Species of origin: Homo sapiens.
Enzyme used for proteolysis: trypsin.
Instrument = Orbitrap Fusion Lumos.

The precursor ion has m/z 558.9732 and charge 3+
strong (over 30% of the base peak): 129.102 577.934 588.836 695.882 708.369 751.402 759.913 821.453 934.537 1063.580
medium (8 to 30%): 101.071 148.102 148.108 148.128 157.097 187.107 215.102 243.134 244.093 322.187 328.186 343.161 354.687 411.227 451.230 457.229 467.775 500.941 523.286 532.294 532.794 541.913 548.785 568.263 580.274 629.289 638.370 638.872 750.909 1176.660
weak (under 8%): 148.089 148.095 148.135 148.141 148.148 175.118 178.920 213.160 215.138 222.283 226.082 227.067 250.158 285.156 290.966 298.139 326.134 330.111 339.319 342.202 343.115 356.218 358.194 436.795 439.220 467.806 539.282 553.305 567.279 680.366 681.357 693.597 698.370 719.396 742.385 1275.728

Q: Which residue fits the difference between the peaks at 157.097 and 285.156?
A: The spacing of 128.059 matches glutamine (Q), whose residue mass is 128.059.

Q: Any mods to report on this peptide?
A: Negative.

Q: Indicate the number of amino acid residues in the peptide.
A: Residue count: 14.

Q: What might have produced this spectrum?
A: GVQDVLEILKEEFR (almost certain, 99%)

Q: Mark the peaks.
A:
175.118 y1+
322.187 y2+
451.230 y3+
580.274 y4+
708.369 y5+
354.687 y5++
821.453 y6+
411.227 y6++
934.537 y7+
467.775 y7++
1063.580 y8+
532.294 y8++
1176.660 y9+
588.836 y9++
1275.728 y10+
638.370 y10++
695.882 y11++
759.913 y12++
157.097 b2+
285.156 b3+
750.909 b13++
523.286 y8-H2O++
751.402 y12-NH3++
742.385 b13-NH3++
129.102 a2+
553.305 parent-NH3+++
187.107 int DV-CO
213.160 int VL
215.102 int DV
215.138 int LE-CO
243.134 int LE
244.093 int QD
328.186 int DVL
342.202 int VLE
343.161 int VQD
356.218 int LEI
457.229 int DVLE
101.071 imm Q
532.794 y8++ M+1
638.872 y10++ M+1

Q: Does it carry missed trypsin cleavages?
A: Missed after K10; count 1.

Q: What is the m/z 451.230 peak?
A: At m/z 451.230: y3+, corresponding to the last 3 residues (EFR), charge 1+.